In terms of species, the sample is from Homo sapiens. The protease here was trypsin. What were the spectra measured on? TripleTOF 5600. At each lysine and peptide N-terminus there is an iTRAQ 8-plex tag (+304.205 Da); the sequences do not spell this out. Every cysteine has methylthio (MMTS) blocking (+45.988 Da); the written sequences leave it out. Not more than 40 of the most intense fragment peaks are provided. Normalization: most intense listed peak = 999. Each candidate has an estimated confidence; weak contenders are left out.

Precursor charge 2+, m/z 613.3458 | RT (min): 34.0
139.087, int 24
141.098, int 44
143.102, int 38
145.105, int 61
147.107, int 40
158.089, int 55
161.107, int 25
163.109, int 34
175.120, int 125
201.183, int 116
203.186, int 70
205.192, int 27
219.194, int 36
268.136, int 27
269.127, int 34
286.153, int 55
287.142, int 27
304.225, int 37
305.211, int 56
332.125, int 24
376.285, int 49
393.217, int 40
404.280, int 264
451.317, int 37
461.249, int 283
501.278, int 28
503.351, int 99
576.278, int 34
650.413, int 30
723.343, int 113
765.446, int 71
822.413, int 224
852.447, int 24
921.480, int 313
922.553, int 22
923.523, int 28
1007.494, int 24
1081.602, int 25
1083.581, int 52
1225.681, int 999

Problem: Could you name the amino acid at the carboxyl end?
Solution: R, that is, arginine.

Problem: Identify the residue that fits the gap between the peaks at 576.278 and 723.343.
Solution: Here the gap is 147.065, a match for phenylalanine (F) with its residue mass of 147.068.

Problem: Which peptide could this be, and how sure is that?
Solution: VVFDSAQR
Confidence in the match: very strong, 99%
Lower-ranked matches: nothing close

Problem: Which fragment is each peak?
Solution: y1 175.12, y4 461.25, y5 576.28, y6 723.34, y7 822.41, b1 404.28, b2 503.35, b3 650.41, b4 765.45, b6 923.52, y2-NH3 286.15, a1 376.29, precursor 1225.68, tag ion 305.21

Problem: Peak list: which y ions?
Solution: y1, y4, y5, y6 and y7.

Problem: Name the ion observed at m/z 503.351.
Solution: The annotation at m/z 503.351 is b2, which stands for the first 2 residues (VV), charge 1+.

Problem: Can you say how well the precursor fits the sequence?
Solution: The error is +0.1 ppm, given a calculated m/z of 613.3457.